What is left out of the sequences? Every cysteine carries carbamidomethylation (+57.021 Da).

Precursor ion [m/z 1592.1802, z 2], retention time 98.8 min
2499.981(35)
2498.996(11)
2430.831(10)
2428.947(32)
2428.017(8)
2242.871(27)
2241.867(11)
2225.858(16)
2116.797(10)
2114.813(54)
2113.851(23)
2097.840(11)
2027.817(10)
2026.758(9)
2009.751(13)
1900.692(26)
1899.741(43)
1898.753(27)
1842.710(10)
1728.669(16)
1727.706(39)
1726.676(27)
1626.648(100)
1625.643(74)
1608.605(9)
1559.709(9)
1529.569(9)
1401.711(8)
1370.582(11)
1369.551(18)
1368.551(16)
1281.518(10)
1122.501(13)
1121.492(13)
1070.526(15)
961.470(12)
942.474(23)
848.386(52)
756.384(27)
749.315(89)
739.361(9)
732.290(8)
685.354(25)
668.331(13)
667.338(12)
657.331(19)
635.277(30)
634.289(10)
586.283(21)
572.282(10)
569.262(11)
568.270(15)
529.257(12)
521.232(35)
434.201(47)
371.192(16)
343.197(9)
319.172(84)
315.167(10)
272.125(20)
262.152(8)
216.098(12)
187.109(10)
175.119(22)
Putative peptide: GVDVSQVAWQSQGDTPCSCCIVNNSN(deam)GSR
Estimated probability: 0.99
Mods: deamidation on N26 | Chemical formula: C126H199N41O50S3 | Calculated mass: 3182.3452 Da | Explained intensity: 75% | Bond coverage: 22 of 28 | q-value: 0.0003 | Observed mass: 3182.346 Da
Fragment assignments:
| m/z | ion |
|---|---|
| 175.119 | y1 |
| 187.109 | int. VS |
| 216.098 | int. SQ |
| 262.152 | y2 |
| 272.125 | b3 |
| 315.167 | int. VSQ |
| 319.172 | y3 |
| 343.197 | a4 |
| 371.192 | b4 |
| 434.201 | y4 |
| 521.232 | y5 |
| 568.270 | b6-H2O |
| 569.262 | b6-NH3 |
| 586.283 | b6 |
| 635.277 | y6 |
| 667.338 | b7-H2O |
| 668.331 | b7-NH3 |
| 685.354 | b7 |
| 732.290 | y7-NH3 |
| 739.361 | b8-NH3 |
| 749.315 | y7 |
| 756.384 | b8 |
| 848.386 | y8 |
| 942.474 | b9 |
| 961.470 | y9 |
| 1070.526 | b10 |
| 1121.492 | y10 |
| 1122.501 | y10 M+1 |
| 1281.518 | y11 |
| 1368.551 | y12 |
| 1369.551 | y12 M+1 |
| 1608.605 | y14-NH3 |
| 1625.643 | y14 |
| 1626.648 | y14 M+1 |
| 1726.676 | y15 |
| 1898.753 | y17 |
| 1899.741 | y17 M+1 |
| 2009.751 | y18-NH3 |
| 2113.851 | y19 |
| 2241.867 | y20 |
| 2242.871 | y20 M+1 |
| 2428.017 | y21 |
| 2498.996 | y22 |

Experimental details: Sample from Rattus norvegicus. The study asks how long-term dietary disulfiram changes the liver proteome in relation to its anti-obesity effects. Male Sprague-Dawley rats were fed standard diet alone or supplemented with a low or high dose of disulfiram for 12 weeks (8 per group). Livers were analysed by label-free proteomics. Conditions of this sample: strain: Sprague-Dawley; material: liver; treatment: none (standard diet alone); dose: 0 mg/kg body weight; medium: standard diet; time: 12 weeks. Peptides were generated by digestion with trypsin. Measured on Q Exactive (HCD).